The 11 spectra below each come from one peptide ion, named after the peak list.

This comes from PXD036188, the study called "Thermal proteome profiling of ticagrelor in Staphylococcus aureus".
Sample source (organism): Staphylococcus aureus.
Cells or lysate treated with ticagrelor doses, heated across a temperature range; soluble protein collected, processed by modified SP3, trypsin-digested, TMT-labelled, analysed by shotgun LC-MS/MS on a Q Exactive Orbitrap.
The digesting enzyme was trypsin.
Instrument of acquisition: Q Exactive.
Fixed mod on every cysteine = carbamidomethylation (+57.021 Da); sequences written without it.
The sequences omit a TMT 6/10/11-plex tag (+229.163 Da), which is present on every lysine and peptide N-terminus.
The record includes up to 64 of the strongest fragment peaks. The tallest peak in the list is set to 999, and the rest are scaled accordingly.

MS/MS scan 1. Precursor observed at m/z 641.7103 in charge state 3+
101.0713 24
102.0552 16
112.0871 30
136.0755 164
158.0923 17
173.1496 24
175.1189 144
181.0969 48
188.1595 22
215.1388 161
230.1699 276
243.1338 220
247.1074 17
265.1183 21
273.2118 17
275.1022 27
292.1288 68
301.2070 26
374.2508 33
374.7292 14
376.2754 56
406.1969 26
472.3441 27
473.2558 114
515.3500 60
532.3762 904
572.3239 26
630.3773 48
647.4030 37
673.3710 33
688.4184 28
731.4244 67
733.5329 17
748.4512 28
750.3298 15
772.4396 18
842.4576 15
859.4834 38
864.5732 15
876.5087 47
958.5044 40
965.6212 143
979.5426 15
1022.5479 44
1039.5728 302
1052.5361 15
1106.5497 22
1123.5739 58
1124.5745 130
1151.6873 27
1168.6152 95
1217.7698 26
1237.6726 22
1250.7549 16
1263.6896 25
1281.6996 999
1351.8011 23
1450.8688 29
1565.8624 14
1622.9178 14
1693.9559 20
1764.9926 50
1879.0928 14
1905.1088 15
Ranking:
  AGDVTVADTMKK - 0.90
Ions assigned:
101.0713 24 ?
102.0552 16 ?
112.0871 30 ?
136.0755 164 ?
158.0923 17 ?
173.1496 24 ?
175.1189 144 ?
181.0969 48 ?
188.1595 22 ?
215.1388 161 ?
230.1699 276 cleaved tag
243.1338 220 ?
247.1074 17 ?
265.1183 21 ?
273.2118 17 a1
275.1022 27 ?
292.1288 68 ?
301.2070 26 b1
374.2508 33 ?
374.7292 14 ?
376.2754 56 y1
406.1969 26 ?
472.3441 27 ?
473.2558 114 b3
515.3500 60 ?
532.3762 904 ?
572.3239 26 b4
630.3773 48 ?
647.4030 37 ?
673.3710 33 b5
688.4184 28 ?
731.4244 67 ?
733.5329 17 y2
748.4512 28 ?
750.3298 15 ?
772.4396 18 b6
842.4576 15 ?
859.4834 38 ?
864.5732 15 y3
876.5087 47 ?
958.5044 40 b8
965.6212 143 y4
979.5426 15 ?
1022.5479 44 ?
1039.5728 302 ?
1052.5361 15 ?
1106.5497 22 ?
1123.5739 58 ?
1124.5745 130 ?
1151.6873 27 y6
1168.6152 95 ?
1217.7698 26 ?
1237.6726 22 ?
1250.7549 16 y7
1263.6896 25 ?
1281.6996 999 ?
1351.8011 23 y8
1450.8688 29 y9
1565.8624 14 ?
1622.9178 14 y11
1693.9559 20 ?
1764.9926 50 ?
1879.0928 14 ?
1905.1088 15 ?

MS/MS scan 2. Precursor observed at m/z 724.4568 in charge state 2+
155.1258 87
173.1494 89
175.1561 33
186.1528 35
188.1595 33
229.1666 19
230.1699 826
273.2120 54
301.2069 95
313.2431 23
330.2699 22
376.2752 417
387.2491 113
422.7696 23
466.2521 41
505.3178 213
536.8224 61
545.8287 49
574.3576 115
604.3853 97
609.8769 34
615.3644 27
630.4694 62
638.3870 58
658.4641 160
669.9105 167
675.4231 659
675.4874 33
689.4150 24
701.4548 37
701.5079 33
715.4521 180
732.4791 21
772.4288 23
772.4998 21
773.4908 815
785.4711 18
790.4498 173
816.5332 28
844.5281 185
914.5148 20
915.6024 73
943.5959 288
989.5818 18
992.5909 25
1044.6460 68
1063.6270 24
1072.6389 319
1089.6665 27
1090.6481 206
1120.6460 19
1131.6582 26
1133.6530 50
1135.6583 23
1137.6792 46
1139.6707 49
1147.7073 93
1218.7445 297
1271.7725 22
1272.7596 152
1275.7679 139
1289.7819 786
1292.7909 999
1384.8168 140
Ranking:
  AKDAVEK - 0.99
Ions assigned:
155.1258 87 ?
173.1494 89 ?
175.1561 33 ?
186.1528 35 ?
188.1595 33 ?
229.1666 19 ?
230.1699 826 cleaved tag
273.2120 54 a1
301.2069 95 b1
313.2431 23 ?
330.2699 22 ?
376.2752 417 y1
387.2491 113 ?
422.7696 23 b4²⁺
466.2521 41 ?
505.3178 213 y2
536.8224 61 b6²⁺
545.8287 49 ?
574.3576 115 y6²⁺
604.3853 97 y3
609.8769 34 ?
615.3644 27 ?
630.4694 62 a2
638.3870 58 ?
658.4641 160 b2
669.9105 167 ?
675.4231 659 y4
675.4874 33 ?
689.4150 24 ?
701.4548 37 ?
701.5079 33 ?
715.4521 180 parent-H2O²⁺
732.4791 21 ?
772.4288 23 ?
772.4998 21 ?
773.4908 815 b3
785.4711 18 ?
790.4498 173 y5
816.5332 28 a4
844.5281 185 b4
914.5148 20 ?
915.6024 73 a5
943.5959 288 b5
989.5818 18 ?
992.5909 25 ?
1044.6460 68 a6
1063.6270 24 ?
1072.6389 319 b6
1089.6665 27 ?
1090.6481 206 ?
1120.6460 19 ?
1131.6582 26 ?
1133.6530 50 ?
1135.6583 23 ?
1137.6792 46 ?
1139.6707 49 ?
1147.7073 93 y6
1218.7445 297 ?
1271.7725 22 ?
1272.7596 152 ?
1275.7679 139 ?
1289.7819 786 ?
1292.7909 999 ?
1384.8168 140 ?

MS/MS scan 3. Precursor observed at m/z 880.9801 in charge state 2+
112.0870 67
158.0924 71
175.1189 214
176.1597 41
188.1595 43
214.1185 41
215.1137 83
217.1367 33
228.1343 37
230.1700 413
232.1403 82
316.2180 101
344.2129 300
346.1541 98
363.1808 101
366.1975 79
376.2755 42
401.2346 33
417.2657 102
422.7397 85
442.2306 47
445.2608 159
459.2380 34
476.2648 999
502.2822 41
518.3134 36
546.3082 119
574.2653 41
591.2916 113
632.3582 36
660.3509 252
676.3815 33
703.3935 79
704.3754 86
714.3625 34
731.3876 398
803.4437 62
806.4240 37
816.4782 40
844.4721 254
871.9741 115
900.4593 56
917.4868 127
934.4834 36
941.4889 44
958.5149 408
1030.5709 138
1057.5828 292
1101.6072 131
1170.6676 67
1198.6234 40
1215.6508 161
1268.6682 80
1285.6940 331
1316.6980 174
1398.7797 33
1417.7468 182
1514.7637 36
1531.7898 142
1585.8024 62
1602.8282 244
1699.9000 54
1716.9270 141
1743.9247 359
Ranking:
  NTTNALNVLDIMGR - 0.99
Ions assigned:
112.0870 67 immonium R-NH3
158.0924 71 y1-NH3
175.1189 214 y1
176.1597 41 ?
188.1595 43 ?
214.1185 41 int(NV)
215.1137 83 y2-NH3
217.1367 33 ?
228.1343 37 int(LN)
230.1700 413 cleaved tag
232.1403 82 y2
316.2180 101 a1
344.2129 300 b1
346.1541 98 y3-NH3
363.1808 101 y3
366.1975 79 ?
376.2755 42 ?
401.2346 33 ?
417.2657 102 a2
422.7397 85 ?
442.2306 47 int(NVLD)
445.2608 159 b2
459.2380 34 y4-NH3
476.2648 999 y4
502.2822 41 ?
518.3134 36 a3
546.3082 119 b3
574.2653 41 y5-NH3
591.2916 113 y5
632.3582 36 a4
660.3509 252 b4
676.3815 33 ?
703.3935 79 a5
704.3754 86 y6
714.3625 34 b5-NH3
731.3876 398 b5
803.4437 62 y7
806.4240 37 ?
816.4782 40 a6
844.4721 254 b6
871.9741 115 parent-H2O²⁺
900.4593 56 y8-NH3
917.4868 127 y8
934.4834 36 ?
941.4889 44 b7-NH3
958.5149 408 b7
1030.5709 138 y9
1057.5828 292 b8
1101.6072 131 y10
1170.6676 67 b9
1198.6234 40 y11-NH3
1215.6508 161 y11
1268.6682 80 b10-NH3
1285.6940 331 b10
1316.6980 174 y12
1398.7797 33 b11
1417.7468 182 y13
1514.7637 36 ?
1531.7898 142 ?
1585.8024 62 ?
1602.8282 244 ?
1699.9000 54 ?
1716.9270 141 ?
1743.9247 359 ?

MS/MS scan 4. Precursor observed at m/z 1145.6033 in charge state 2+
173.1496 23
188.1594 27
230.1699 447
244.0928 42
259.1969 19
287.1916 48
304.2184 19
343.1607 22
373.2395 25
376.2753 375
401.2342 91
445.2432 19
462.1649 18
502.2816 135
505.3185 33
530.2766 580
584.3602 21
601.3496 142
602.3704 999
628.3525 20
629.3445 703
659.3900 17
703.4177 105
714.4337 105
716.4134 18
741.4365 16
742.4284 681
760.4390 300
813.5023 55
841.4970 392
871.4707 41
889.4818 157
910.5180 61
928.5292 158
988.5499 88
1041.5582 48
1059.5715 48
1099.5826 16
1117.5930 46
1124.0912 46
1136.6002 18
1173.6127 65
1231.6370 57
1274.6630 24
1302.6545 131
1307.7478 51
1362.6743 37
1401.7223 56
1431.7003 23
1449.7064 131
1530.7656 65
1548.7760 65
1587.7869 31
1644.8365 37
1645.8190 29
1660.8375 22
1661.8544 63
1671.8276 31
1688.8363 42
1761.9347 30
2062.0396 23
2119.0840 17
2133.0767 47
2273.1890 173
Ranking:
  GNEVIVSMNEVEGTPEK - 0.99
Ions assigned:
173.1496 23 ?
188.1594 27 ?
230.1699 447 cleaved tag
244.0928 42 int(NE)
259.1969 19 a1
287.1916 48 b1
304.2184 19 ?
343.1607 22 int(NEV)
373.2395 25 a2
376.2753 375 y1
401.2342 91 b2
445.2432 19 ?
462.1649 18 int(SMNE)
502.2816 135 a3
505.3185 33 y2
530.2766 580 b3
584.3602 21 y3-H2O
601.3496 142 a4
602.3704 999 y3
628.3525 20 ?
629.3445 703 b4
659.3900 17 ?
703.4177 105 y4
714.4337 105 a5
716.4134 18 ?
741.4365 16 ?
742.4284 681 b5
760.4390 300 y5
813.5023 55 a6
841.4970 392 b6
871.4707 41 y6-H2O
889.4818 157 y6
910.5180 61 b7-H2O
928.5292 158 b7
988.5499 88 y7
1041.5582 48 b8-H2O
1059.5715 48 b8
1099.5826 16 y8-H2O
1117.5930 46 y8
1124.0912 46 ?
1136.6002 18 parent-H2O²⁺
1173.6127 65 b9
1231.6370 57 y9
1274.6630 24 a10
1302.6545 131 b10
1307.7478 51 ?
1362.6743 37 y10
1401.7223 56 b11
1431.7003 23 y11-H2O
1449.7064 131 y11
1530.7656 65 b12
1548.7760 65 y12
1587.7869 31 b13
1644.8365 37 y13-NH3
1645.8190 29 ?
1660.8375 22 a14
1661.8544 63 y13
1671.8276 31 ?
1688.8363 42 b14
1761.9347 30 ?
2062.0396 23 ?
2119.0840 17 ?
2133.0767 47 ?
2273.1890 173 ?

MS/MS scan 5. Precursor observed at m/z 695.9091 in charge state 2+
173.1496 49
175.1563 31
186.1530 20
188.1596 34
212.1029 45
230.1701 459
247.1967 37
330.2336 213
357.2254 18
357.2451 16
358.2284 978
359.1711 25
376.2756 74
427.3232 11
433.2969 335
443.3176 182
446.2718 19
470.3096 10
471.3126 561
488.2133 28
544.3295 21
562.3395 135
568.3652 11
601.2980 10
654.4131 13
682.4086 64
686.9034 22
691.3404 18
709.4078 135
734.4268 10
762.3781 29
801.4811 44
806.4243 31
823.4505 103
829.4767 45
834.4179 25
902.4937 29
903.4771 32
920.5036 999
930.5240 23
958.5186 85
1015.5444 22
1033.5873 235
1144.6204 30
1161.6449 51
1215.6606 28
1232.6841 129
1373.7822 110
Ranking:
  QLPNFEGK - 0.99
Ions assigned:
173.1496 49 ?
175.1563 31 ?
186.1530 20 ?
188.1596 34 ?
212.1029 45 int(PN)
230.1701 459 cleaved tag
247.1967 37 ?
330.2336 213 a1
357.2254 18 ?
357.2451 16 ?
358.2284 978 b1
359.1711 25 int(PNF)
376.2756 74 y1
427.3232 11 ?
433.2969 335 y2
443.3176 182 a2
446.2718 19 ?
470.3096 10 ?
471.3126 561 b2
488.2133 28 int(PNFE)
544.3295 21 y3-H2O
562.3395 135 y3
568.3652 11 b3
601.2980 10 ?
654.4131 13 a4
682.4086 64 b4
686.9034 22 parent-H2O²⁺
691.3404 18 ?
709.4078 135 y4
734.4268 10 ?
762.3781 29 ?
801.4811 44 a5
806.4243 31 y5-NH3
823.4505 103 y5
829.4767 45 b5
834.4179 25 ?
902.4937 29 y6-H2O
903.4771 32 y6-NH3
920.5036 999 y6
930.5240 23 a6
958.5186 85 b6
1015.5444 22 b7
1033.5873 235 y7
1144.6204 30 ?
1161.6449 51 ?
1215.6606 28 ?
1232.6841 129 ?
1373.7822 110 ?

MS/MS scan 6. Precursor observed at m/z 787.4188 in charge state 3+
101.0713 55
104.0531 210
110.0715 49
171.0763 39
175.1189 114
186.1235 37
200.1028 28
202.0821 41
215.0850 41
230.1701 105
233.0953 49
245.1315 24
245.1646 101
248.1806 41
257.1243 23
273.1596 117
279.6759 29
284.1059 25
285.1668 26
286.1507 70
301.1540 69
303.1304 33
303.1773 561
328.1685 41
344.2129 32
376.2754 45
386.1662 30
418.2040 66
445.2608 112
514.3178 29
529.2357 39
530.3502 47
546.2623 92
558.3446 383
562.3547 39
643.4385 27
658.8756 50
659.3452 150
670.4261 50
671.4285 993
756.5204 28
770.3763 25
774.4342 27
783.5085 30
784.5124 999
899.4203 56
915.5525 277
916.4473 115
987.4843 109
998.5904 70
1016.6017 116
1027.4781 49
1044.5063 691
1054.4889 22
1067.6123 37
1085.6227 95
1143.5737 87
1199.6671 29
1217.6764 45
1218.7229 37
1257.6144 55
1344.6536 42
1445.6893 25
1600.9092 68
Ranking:
  NTIIIMTSNVGAQELQDQR - 0.99
Ions assigned:
101.0713 55 immonium Q
104.0531 210 immonium M
110.0715 49 ?
171.0763 39 ?
175.1189 114 y1
186.1235 37 ?
200.1028 28 int(AQ)
202.0821 41 int(SN)
215.0850 41 int(MT-H2O)
230.1701 105 cleaved tag
233.0953 49 int(MT)
245.1315 24 int(IM)
245.1646 101 ?
248.1806 41 ?
257.1243 23 int(GAQ)
273.1596 117 ?
279.6759 29 ?
284.1059 25 ?
285.1668 26 y2-H2O
286.1507 70 y2-NH3
301.1540 69 ?
303.1304 33 int(TSN)
303.1773 561 y2
328.1685 41 ?
344.2129 32 b1
376.2754 45 ?
386.1662 30 int(GAQE)
418.2040 66 y3
445.2608 112 b2
514.3178 29 ?
529.2357 39 y4-NH3
530.3502 47 a3
546.2623 92 y4
558.3446 383 b3
562.3547 39 ?
643.4385 27 ?
658.8756 50 ?
659.3452 150 y5
670.4261 50 ?
671.4285 993 b4
756.5204 28 a5
770.3763 25 y6-H2O
774.4342 27 ?
783.5085 30 ?
784.5124 999 b5
899.4203 56 y7-NH3
915.5525 277 b6
916.4473 115 y7
987.4843 109 y8
998.5904 70 b7-H2O
1016.6017 116 b7
1027.4781 49 y9-NH3
1044.5063 691 y9
1054.4889 22 ?
1067.6123 37 ?
1085.6227 95 b8-H2O
1143.5737 87 y10
1199.6671 29 b9-H2O
1217.6764 45 b9
1218.7229 37 ?
1257.6144 55 y11
1344.6536 42 y12
1445.6893 25 y13
1600.9092 68 ?

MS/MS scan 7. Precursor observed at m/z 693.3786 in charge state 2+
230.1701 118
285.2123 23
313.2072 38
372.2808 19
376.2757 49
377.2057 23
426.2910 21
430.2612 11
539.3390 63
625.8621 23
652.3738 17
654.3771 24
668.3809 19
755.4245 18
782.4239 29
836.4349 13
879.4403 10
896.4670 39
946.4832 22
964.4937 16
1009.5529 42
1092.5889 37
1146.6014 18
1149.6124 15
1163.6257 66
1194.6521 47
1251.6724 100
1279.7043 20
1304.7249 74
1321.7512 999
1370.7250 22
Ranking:
  M[Oxidation]LNNEYK - 0.90
Ions assigned:
230.1701 118 cleaved tag
285.2123 23 ?
313.2072 38 ?
372.2808 19 ?
376.2757 49 y1
377.2057 23 b1
426.2910 21 b2-CH4SO
430.2612 11 ?
539.3390 63 y2
625.8621 23 ?
652.3738 17 ?
654.3771 24 b4-CH4SO
668.3809 19 y3
755.4245 18 ?
782.4239 29 y4
836.4349 13 ?
879.4403 10 y5-NH3
896.4670 39 y5
946.4832 22 b6-CH4SO
964.4937 16 ?
1009.5529 42 y6
1092.5889 37 ?
1146.6014 18 ?
1149.6124 15 ?
1163.6257 66 ?
1194.6521 47 ?
1251.6724 100 ?
1279.7043 20 ?
1304.7249 74 ?
1321.7512 999 ?
1370.7250 22 ?

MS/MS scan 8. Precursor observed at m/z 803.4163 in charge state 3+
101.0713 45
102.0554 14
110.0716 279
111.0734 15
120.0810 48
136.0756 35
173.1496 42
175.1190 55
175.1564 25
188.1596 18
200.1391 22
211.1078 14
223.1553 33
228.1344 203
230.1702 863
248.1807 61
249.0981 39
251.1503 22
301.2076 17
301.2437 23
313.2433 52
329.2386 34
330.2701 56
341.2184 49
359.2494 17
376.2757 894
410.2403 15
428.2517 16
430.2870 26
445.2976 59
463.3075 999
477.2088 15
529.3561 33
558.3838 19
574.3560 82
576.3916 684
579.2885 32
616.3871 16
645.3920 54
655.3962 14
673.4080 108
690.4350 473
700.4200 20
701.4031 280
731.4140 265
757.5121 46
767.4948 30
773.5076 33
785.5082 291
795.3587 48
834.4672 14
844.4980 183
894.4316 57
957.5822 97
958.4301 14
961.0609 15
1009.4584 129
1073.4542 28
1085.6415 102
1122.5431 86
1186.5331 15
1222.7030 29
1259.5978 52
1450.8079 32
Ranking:
  VTVSDLIQHIDVSESYAM[Oxidation]R - 0.99
Ions assigned:
101.0713 45 immonium Q
102.0554 14 immonium E
110.0716 279 immonium H
111.0734 15 immonium H iso1
120.0810 48 ?
136.0756 35 immonium Y
173.1496 42 ?
175.1190 55 y1
175.1564 25 ?
188.1596 18 ?
200.1391 22 ?
211.1078 14 ?
223.1553 33 ?
228.1344 203 ?
230.1702 863 cleaved tag
248.1807 61 ?
249.0981 39 ?
251.1503 22 ?
301.2076 17 ?
301.2437 23 a1
313.2433 52 ?
329.2386 34 b1
330.2701 56 ?
341.2184 49 ?
359.2494 17 ?
376.2757 894 ?
410.2403 15 ?
428.2517 16 ?
430.2870 26 b2
445.2976 59 ?
463.3075 999 ?
477.2088 15 ?
529.3561 33 b3
558.3838 19 ?
574.3560 82 ?
576.3916 684 ?
579.2885 32 y5-CH4SO
616.3871 16 b4
645.3920 54 ?
655.3962 14 ?
673.4080 108 ?
690.4350 473 ?
700.4200 20 ?
701.4031 280 ?
731.4140 265 b5
757.5121 46 ?
767.4948 30 ?
773.5076 33 ?
785.5082 291 ?
795.3587 48 y7-CH4SO
834.4672 14 ?
844.4980 183 b6
894.4316 57 y8-CH4SO
957.5822 97 b7
958.4301 14 y8
961.0609 15 ?
1009.4584 129 y9-CH4SO
1073.4542 28 y9
1085.6415 102 b8
1122.5431 86 y10-CH4SO
1186.5331 15 y10
1222.7030 29 b9
1259.5978 52 y11-CH4SO
1450.8079 32 b11

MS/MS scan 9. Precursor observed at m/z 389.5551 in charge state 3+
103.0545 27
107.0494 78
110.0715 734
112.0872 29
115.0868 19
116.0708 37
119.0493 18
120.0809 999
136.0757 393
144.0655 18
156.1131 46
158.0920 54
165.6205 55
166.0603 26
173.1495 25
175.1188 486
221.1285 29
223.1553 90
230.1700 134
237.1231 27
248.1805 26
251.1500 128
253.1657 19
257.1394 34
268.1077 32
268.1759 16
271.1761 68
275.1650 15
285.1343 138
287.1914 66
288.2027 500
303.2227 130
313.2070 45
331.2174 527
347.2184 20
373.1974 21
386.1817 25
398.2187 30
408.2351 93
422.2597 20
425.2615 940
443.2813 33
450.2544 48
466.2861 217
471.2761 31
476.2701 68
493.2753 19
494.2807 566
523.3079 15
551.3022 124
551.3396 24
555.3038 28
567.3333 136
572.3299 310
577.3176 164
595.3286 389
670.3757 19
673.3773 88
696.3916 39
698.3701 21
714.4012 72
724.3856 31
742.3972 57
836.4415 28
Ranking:
  TYTFHLR - 0.99
Ions assigned:
103.0545 27 ?
107.0494 78 ?
110.0715 734 immonium H
112.0872 29 immonium R-NH3
115.0868 19 ?
116.0708 37 ?
119.0493 18 ?
120.0809 999 immonium F
136.0757 393 immonium Y
144.0655 18 ?
156.1131 46 ?
158.0920 54 y1-NH3
165.6205 55 ?
166.0603 26 ?
173.1495 25 ?
175.1188 486 y1
221.1285 29 ?
223.1553 90 int(HL-CO)
230.1700 134 cleaved tag
237.1231 27 ?
248.1805 26 ?
251.1500 128 int(HL)
253.1657 19 ?
257.1394 34 int(FH-CO)
268.1077 32 ?
268.1759 16 ?
271.1761 68 y2-NH3
275.1650 15 ?
285.1343 138 int(FH)
287.1914 66 ?
288.2027 500 y2
303.2227 130 a1
313.2070 45 ?
331.2174 527 b1
347.2184 20 ?
373.1974 21 ?
386.1817 25 int(TFH)
398.2187 30 int(FHL)
408.2351 93 y3-NH3
422.2597 20 ?
425.2615 940 y3
443.2813 33 ?
450.2544 48 ?
466.2861 217 a2
471.2761 31 ?
476.2701 68 b2-H2O
493.2753 19 ?
494.2807 566 b2
523.3079 15 ?
551.3022 124 ?
551.3396 24 ?
555.3038 28 y4-NH3
567.3333 136 a3
572.3299 310 y4
577.3176 164 b3-H2O
595.3286 389 b3
670.3757 19 ?
673.3773 88 y5
696.3916 39 ?
698.3701 21 ?
714.4012 72 a4
724.3856 31 b4-H2O
742.3972 57 b4
836.4415 28 y6

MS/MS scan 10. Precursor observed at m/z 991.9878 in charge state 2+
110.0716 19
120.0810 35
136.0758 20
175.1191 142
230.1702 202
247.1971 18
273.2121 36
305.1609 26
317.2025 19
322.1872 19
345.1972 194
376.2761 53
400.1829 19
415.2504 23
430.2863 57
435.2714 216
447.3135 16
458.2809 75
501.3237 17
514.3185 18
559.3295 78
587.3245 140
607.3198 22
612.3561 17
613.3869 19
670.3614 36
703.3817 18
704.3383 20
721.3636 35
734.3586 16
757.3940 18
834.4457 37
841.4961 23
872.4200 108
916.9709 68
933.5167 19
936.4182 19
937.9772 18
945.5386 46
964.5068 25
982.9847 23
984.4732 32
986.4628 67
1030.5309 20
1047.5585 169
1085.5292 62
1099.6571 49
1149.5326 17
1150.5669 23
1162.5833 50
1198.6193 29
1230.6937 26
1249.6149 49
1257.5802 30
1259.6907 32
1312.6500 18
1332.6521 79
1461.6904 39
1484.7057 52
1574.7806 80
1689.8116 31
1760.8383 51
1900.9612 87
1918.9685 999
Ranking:
  DLEM[Oxidation]SDNVLNGDLFR - 0.99
Ions assigned:
110.0716 19 ?
120.0810 35 immonium F
136.0758 20 ?
175.1191 142 y1
230.1702 202 cleaved tag
247.1971 18 ?
273.2121 36 ?
305.1609 26 y2-NH3
317.2025 19 a1
322.1872 19 y2
345.1972 194 b1
376.2761 53 ?
400.1829 19 int(LNGD)
415.2504 23 ?
430.2863 57 a2
435.2714 216 y3
447.3135 16 ?
458.2809 75 b2
501.3237 17 ?
514.3185 18 ?
559.3295 78 a3
587.3245 140 b3
607.3198 22 y5
612.3561 17 ?
613.3869 19 ?
670.3614 36 b4-CH4SO
703.3817 18 ?
704.3383 20 y6-NH3
721.3636 35 y6
734.3586 16 b4
757.3940 18 b5-CH4SO
834.4457 37 y7
841.4961 23 ?
872.4200 108 b6-CH4SO
916.9709 68 ?
933.5167 19 y8
936.4182 19 b6
937.9772 18 ?
945.5386 46 ?
964.5068 25 ?
982.9847 23 parent-H2O²⁺
984.4732 32 ?
986.4628 67 b7-CH4SO
1030.5309 20 y9-NH3
1047.5585 169 y9
1085.5292 62 b8-CH4SO
1099.6571 49 ?
1149.5326 17 b8
1150.5669 23 ?
1162.5833 50 y10
1198.6193 29 b9-CH4SO
1230.6937 26 ?
1249.6149 49 y11
1257.5802 30 ?
1259.6907 32 ?
1312.6500 18 b10-CH4SO
1332.6521 79 y12-CH4SO
1461.6904 39 y13-CH4SO
1484.7057 52 b12-CH4SO
1574.7806 80 y14-CH4SO
1689.8116 31 ?
1760.8383 51 ?
1900.9612 87 ?
1918.9685 999 ?

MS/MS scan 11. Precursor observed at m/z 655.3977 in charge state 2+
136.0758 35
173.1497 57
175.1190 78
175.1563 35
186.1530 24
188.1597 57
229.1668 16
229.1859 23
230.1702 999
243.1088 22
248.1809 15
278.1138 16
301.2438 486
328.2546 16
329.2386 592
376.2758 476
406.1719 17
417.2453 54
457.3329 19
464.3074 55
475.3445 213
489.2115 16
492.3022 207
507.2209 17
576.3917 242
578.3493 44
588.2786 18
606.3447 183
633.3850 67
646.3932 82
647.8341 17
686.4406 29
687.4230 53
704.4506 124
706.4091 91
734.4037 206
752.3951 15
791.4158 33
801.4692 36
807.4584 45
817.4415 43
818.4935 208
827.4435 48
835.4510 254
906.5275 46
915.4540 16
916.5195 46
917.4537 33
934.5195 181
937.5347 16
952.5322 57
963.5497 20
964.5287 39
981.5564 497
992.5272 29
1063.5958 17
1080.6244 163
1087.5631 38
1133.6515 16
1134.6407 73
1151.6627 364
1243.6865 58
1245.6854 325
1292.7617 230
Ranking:
  VYNQTVK - 0.99
Ions assigned:
136.0758 35 immonium Y
173.1497 57 ?
175.1190 78 ?
175.1563 35 ?
186.1530 24 ?
188.1597 57 ?
229.1668 16 ?
229.1859 23 ?
230.1702 999 cleaved tag
243.1088 22 int(NQ)
248.1809 15 ?
278.1138 16 int(YN)
301.2438 486 a1
328.2546 16 ?
329.2386 592 b1
376.2758 476 y1
406.1719 17 int(YNQ)
417.2453 54 ?
457.3329 19 y2-H2O
464.3074 55 a2
475.3445 213 y2
489.2115 16 ?
492.3022 207 b2
507.2209 17 int(YNQT)
576.3917 242 y3
578.3493 44 a3
588.2786 18 ?
606.3447 183 b3
633.3850 67 ?
646.3932 82 parent-H2O²⁺
647.8341 17 ?
686.4406 29 y4-H2O
687.4230 53 y4-NH3
704.4506 124 y4
706.4091 91 a4
734.4037 206 b4
752.3951 15 ?
791.4158 33 ?
801.4692 36 y5-NH3
807.4584 45 a5
817.4415 43 b5-H2O
818.4935 208 y5
827.4435 48 ?
835.4510 254 b5
906.5275 46 a6
915.4540 16 ?
916.5195 46 ?
917.4537 33 ?
934.5195 181 b6
937.5347 16 ?
952.5322 57 ?
963.5497 20 y6-H2O
964.5287 39 y6-NH3
981.5564 497 y6
992.5272 29 ?
1063.5958 17 ?
1080.6244 163 ?
1087.5631 38 ?
1133.6515 16 ?
1134.6407 73 ?
1151.6627 364 ?
1243.6865 58 ?
1245.6854 325 ?
1292.7617 230 ?